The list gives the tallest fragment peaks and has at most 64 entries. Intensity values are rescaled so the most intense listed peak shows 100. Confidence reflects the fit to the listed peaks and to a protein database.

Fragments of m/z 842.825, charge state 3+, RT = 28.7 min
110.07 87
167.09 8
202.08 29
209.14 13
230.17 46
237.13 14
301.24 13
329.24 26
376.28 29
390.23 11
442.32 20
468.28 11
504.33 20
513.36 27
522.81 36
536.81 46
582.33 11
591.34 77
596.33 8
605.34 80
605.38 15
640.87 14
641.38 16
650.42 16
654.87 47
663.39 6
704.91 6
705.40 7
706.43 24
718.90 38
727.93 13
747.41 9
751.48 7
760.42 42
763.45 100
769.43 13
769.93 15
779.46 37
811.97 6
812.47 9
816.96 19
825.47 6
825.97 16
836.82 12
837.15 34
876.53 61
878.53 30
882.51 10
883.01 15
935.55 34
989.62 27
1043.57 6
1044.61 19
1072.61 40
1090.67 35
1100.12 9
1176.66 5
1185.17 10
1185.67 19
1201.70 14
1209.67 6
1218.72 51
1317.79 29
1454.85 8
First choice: [+229.1629]-VLAHEVGHHVQTLLGTTQK[+229.1629]
How sure: 99%
Calculated mass: 2525.4484 Da; Cleavages seen: 18 of 18; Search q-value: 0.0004; Measured neutral mass: 2525.453 Da; Termini: one end was not made by the enzyme; Order not fixed by the main ion series: none
Assigned peaks: 376.28 y1 | 504.33 y2 | 605.38 y3 | 706.43 y4 | 763.45 y5 | 876.53 y6 | 989.62 y7 | 1090.67 y8 | 1218.72 y9 | 1317.79 y10 | 1454.85 y11 | 727.93 y11++ | 329.24 b1 | 442.32 b2 | 513.36 b3 | 650.42 b4 | 779.46 b5 | 390.23 b5++ | 878.53 b6 | 935.55 b7 | 468.28 b7++ | 1072.61 b8 | 536.81 b8++ | 1209.67 b9 | 605.34 b9++ | 654.87 b10++ | 718.90 b11++ | 769.43 b12++ | 825.97 b13++ | 882.51 b14++ | 1201.70 y9-NH3 | 596.33 b9-H2O++ | 760.42 b12-H2O++ | 816.96 b13-H2O++ | 301.24 a1 | 1044.61 a8 | 836.82 precursor-H2O+++ | 837.15 precursor-NH3+++ | 209.14 int. HV-CO | 237.13 int. HV | 110.07 immonium H | 230.17 tag ion | 769.93 b12++ isotope | 883.01 b14++ isotope

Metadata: The sample material stems from Chryseobacterium sp. P567. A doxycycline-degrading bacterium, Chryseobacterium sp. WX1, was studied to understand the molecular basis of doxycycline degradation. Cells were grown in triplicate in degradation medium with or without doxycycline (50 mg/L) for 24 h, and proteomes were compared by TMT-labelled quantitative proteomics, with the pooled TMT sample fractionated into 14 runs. Conditions of this sample: strain: WX1; material: cells; time: 24 h; medium: doxycycline degradation medium. The digesting enzyme was trypsin. Acquisition: HCD on Orbitrap Exploris 480.